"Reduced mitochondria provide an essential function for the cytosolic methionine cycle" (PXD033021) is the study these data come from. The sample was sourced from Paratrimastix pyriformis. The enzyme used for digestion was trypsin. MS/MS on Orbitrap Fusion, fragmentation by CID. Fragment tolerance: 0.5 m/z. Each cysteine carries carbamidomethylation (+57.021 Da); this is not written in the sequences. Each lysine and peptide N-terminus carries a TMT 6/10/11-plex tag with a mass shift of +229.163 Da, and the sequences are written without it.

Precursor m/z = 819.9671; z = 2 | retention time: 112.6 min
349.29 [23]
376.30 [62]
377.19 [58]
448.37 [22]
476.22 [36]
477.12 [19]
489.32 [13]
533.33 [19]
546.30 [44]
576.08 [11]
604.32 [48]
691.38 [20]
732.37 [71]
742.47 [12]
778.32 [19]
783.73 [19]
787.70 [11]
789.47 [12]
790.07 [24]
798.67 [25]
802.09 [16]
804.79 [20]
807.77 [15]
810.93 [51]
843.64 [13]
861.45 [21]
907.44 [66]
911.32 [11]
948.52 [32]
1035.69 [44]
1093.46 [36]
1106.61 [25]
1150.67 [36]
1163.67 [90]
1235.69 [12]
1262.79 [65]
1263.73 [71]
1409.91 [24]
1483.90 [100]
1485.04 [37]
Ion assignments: 349.29 is a1, 376.30 is y1, 448.37 is a2, 476.22 is b2, 489.32 is y2, 533.33 is b3, 546.30 is y3, 604.32 is b4, 691.38 is b5, 732.37 is y4, 778.32 is b6, 810.93 is precursor-H2O++, 861.45 is y5, 907.44 is b7, 948.52 is y6, 1035.69 is y7, 1093.46 is b8, 1106.61 is y8, 1150.67 is b9, 1163.67 is y9, 1235.69 is a10, 1262.79 is y10, 1263.73 is b10
Possible identities:
1. FVGASSEWGIK | firm
Modifications: only the fixed ones
Precursor error: +0.8 ppm
Explained intensity: 68%
Backbone bonds with an ion: 10 of 10
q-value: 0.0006
Protein's organism: Paratrimastix pyriformis
Residues whose order the peaks leave open: none